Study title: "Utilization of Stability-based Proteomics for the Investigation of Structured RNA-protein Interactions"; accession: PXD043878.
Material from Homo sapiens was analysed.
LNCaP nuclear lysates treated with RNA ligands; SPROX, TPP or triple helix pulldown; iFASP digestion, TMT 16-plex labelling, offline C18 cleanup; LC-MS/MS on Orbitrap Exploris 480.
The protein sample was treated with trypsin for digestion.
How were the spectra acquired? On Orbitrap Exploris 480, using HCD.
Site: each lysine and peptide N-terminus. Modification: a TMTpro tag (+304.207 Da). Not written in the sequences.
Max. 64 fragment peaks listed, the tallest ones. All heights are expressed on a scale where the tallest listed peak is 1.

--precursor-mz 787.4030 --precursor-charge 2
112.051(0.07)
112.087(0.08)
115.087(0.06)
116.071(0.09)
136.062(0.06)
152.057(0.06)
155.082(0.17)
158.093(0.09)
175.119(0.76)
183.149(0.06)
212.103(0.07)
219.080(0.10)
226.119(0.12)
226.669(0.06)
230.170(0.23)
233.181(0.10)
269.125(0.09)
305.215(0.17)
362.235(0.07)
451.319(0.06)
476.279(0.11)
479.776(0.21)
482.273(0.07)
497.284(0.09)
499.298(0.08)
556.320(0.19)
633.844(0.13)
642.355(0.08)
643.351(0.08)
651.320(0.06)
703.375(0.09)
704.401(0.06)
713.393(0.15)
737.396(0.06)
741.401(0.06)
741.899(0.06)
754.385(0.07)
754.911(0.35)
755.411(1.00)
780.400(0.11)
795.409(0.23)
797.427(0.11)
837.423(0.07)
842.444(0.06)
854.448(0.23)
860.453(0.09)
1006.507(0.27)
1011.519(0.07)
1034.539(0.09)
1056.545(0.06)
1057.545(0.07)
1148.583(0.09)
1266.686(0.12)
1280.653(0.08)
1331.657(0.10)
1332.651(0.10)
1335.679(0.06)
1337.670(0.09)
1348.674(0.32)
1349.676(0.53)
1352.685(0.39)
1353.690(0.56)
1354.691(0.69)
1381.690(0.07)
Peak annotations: 175.119 y1 +R | 499.298 y4 +PNL | 556.320 y5 +G | 643.351 y6 +S | 797.427 y8 +PG | 854.448 y9 +G | 362.235 b1 +G | 476.279 b3 +GG | 158.093 y1-17 | 482.273 y4-17 | 780.400 y8-17 | 837.423 y9-17 | 1034.539 y11-64 | 1148.583 y13-64 | 713.393 b6-64 | 1011.519 b10-64 | 1381.690 b13-18 | 755.411 p-64(2+) | 112.087 R-17 immonium | 305.215 intact tag
Ranking:
* GGGPM[Oxidation]GPGSGPNLR (confident)
Formula: C59[13C]7H109N19[15N]2O21S
Precursor error: -5.6 ppm
Cleavages seen: 8 of 13
Protein's organism: Homo sapiens
Measured neutral mass: 1572.791 Da
Order not shown by the fragments: P4-M5, P7-G8, P11-L13